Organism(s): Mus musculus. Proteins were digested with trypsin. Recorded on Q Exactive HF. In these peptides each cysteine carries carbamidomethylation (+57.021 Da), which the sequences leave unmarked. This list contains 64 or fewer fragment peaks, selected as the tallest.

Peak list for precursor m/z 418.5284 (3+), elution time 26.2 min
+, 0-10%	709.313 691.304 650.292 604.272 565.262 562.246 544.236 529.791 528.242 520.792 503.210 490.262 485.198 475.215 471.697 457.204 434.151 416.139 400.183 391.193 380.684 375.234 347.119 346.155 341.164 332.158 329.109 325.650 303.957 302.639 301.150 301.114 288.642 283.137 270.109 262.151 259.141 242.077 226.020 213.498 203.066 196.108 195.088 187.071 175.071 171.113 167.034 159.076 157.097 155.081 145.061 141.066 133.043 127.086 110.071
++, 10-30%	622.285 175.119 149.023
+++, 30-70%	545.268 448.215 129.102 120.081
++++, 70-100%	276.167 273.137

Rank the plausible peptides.
  FKSDSGSPGDTR [98%]

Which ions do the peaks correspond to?
Imm-F (120.081) | internal-PG-CO (127.086) | internal-SG (145.061) | internal-PG (155.081) | internal-SD-CO (175.071) | y1+ (175.119) | internal-SD (203.066) | b2-NH3+ (259.141) | internal-PGD (270.109) | y5++ (273.137) | b5++ (283.137) | b6-H2O++ (302.639) | b7-H2O++ (346.155) | internal-SDSG (347.119) | y3+ (391.193) | y4+ (448.215) | y5-NH3+ (528.242) | y5+ (545.268) | b5+ (565.262) | b6-H2O+ (604.272) | b6+ (622.285) | b7-H2O+ (691.304) | b7+ (709.313)

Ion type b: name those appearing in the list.
b5, b6 and b7.

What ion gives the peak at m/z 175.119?
The ion observed at m/z 175.119 is y1+. It represents the last residue (R), charge 1+.

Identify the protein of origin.
Rho GTPase-activating protein 21 (Arhgap21, Q6DFV3), residues 1698 to 1709.

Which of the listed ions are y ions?
y1, y3, y4 and y5.